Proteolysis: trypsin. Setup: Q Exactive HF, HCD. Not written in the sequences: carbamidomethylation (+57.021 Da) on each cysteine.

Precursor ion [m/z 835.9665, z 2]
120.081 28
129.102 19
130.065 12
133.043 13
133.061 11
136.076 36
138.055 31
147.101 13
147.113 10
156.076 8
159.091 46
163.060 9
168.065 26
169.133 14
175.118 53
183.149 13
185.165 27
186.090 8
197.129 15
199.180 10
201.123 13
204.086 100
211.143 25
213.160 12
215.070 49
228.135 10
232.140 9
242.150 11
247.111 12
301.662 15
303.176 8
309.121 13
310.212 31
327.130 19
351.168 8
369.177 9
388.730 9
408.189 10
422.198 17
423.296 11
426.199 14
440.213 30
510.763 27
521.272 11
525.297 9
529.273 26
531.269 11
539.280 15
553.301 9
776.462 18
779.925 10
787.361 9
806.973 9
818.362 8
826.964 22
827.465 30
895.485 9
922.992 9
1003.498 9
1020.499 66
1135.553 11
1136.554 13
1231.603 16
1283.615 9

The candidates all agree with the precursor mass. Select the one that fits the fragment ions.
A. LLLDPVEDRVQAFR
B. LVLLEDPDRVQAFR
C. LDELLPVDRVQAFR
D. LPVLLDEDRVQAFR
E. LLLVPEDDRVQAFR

D

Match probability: 99%
Explained peaks: immonium F = 120.08, y1+ = 175.12, a2+ = 183.15, b2+ = 211.14, b3+ = 310.21, b4+ = 423.30, y8++ = 510.76, y6+ = 776.46, precursor-H2O++ = 826.96, precursor-NH3++ = 827.47, b8+ = 895.49, y8-NH3+ = 1003.50, y9+ = 1135.55, y9+ M+1 = 1136.55, y10-NH3+ = 1231.60